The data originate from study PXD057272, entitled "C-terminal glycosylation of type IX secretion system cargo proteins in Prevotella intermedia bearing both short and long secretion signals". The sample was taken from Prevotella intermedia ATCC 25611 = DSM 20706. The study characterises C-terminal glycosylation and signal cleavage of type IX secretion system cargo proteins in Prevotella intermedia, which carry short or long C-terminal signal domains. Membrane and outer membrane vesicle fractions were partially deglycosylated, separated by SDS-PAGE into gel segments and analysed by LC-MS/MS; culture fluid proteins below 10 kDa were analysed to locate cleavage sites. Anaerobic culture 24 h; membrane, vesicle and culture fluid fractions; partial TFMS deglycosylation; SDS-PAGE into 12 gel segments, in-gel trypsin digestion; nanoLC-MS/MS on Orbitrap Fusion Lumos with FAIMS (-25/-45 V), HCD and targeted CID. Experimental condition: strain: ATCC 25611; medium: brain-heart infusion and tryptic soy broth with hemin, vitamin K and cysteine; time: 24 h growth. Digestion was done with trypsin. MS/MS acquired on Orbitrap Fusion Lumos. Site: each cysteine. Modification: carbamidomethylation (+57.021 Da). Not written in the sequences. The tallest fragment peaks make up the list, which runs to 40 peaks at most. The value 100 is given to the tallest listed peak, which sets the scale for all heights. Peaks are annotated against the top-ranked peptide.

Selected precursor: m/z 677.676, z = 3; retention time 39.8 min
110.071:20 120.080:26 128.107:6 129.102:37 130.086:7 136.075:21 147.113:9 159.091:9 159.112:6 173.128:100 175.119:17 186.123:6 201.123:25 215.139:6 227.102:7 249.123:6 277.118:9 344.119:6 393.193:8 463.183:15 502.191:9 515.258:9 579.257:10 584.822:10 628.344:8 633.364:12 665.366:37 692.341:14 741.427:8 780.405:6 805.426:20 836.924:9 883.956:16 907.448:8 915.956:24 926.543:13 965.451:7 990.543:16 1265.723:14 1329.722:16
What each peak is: 175.119 is y1+, 393.193 is y3+, 579.257 is y5+, 692.341 is y6+, 805.426 is y7+, 990.543 is y9+, 1329.722 is y12+, 665.366 is y12++, 836.924 is y15++, 915.956 is y17++, 201.123 is b2+, 515.258 is y5-CH4SO+, 628.344 is y6-CH4SO+, 741.427 is y7-CH4SO+, 926.543 is y9-CH4SO+, 1265.723 is y12-CH4SO+, 633.364 is y12-CH4SO++, 883.956 is y17-CH4SO++, 907.448 is y17-NH3++, 173.128 is a2+, 186.123 is int(GK), 227.102 is int(PE), 344.119 is int(NND)
Leading candidate: TVSANNDPEIGKLLADAM[Oxidation]R
Confidence: very strong
PTMs: oxidation on M18
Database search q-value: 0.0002
Neutral mass: 2030.006 Da